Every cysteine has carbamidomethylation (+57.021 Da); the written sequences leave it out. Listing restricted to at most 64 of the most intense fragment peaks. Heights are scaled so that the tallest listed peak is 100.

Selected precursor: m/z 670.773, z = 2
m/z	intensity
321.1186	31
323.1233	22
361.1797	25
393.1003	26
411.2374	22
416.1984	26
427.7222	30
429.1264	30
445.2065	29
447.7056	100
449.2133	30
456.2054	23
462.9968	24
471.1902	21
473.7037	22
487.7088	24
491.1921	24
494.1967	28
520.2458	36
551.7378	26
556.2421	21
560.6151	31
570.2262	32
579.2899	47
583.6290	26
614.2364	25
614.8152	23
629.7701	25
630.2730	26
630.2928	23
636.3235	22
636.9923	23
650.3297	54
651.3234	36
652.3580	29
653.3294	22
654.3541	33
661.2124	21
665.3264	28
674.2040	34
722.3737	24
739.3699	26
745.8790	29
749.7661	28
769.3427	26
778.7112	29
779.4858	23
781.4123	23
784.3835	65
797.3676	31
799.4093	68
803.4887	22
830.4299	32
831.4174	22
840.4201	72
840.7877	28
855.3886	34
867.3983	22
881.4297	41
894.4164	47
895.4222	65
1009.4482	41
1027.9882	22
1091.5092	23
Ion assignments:
y4 579.2899
y5 +A 650.3297
y6 +M[Oxidation] 797.3676
y7 +P 894.4164
y7(2+) 447.7056
y8 +D 1009.4482
b4-18 429.1264
Top candidate: ESDDPM[Oxidation]AYIHF, 98%
Modifications: oxidation on M6
Elemental formula: C59H81N13O21S
Share of listed intensity explained: 17%
Backbone bonds with an ion: 5 of 10
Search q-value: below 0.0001
Protein: Endoplasmin (HSP90B1, P14625)
Protein positions: 365-375
Species: Homo sapiens
Precursor neutral mass: 1339.531 Da
Order not fixed by the main ion series: E1-D3, Y8-F11

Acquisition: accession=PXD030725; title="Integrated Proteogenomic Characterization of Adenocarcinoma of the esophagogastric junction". The sample analysed here came from Homo sapiens. Digestion was done with trypsin. The data come from autoflex.